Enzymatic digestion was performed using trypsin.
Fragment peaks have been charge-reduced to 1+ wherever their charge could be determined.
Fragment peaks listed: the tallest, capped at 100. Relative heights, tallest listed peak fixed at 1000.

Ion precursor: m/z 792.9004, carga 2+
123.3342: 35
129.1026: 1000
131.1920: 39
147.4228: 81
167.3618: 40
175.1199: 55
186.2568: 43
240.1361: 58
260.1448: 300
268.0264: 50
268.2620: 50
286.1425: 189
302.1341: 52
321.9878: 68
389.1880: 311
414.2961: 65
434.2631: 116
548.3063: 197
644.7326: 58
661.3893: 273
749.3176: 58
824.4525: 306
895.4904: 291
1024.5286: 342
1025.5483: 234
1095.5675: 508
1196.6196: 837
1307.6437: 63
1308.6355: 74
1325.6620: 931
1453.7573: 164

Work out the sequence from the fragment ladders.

Precursor record: m/z 792.9004 | charge 2+ | neutral mass 1583.786 Da.

y ladder from the C-terminus, baseline water + proton = 19.018:
y ion 434.2631: +415.2453 = a gap, left open
y ion 548.3063: +114.0432 = N
y ion 661.3893: +113.0830 = L/I
y ion 824.4525: +163.0632 = Y
y ion 895.4904: +71.0379 = A
y ion 1024.5286: +129.0382 = E
y ion 1095.5675: +71.0389 = A
y ion 1196.6196: +101.0521 = T
y ion 1325.6620: +129.0424 = E
y ion 1453.7573: +128.0953 = K
From: last y ion; to: whole peptide (MH+); difference: 131.04 = M

Series: b; read from: N-terminus; start: a proton (1.007):
b2 260.1448: +259.1375 = a gap that fits K + M (order open)
b3 389.1880: +129.0432 = E

Putting the steps together: MKETAEAYLN(415.2453 Da). This is not a full sequence. Mass does not tell L from I, so L stands for either.

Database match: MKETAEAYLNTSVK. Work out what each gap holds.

415.2453 = TSVK (calculated 415.243)
The whole peptide comes to 1583.787 Da, against 1583.786 measured.

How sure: high
Labelled peaks: 129.1026 [y1-H2O] | 1325.6620 [y12] | 1196.6196 [y11] | 1095.5675 [y10] | 1024.5286 [y9] | 389.1880 [b3] | 824.4525 [y7] | 260.1448 [b2] | 895.4904 [y8] | 661.3893 [y6] | 548.3063 [y5] | 1453.7573 [y13] | 434.2631 [y4] | 1308.6355 [y12-NH3] | 1307.6437 [y12-H2O] | 302.1341 [internal ETA]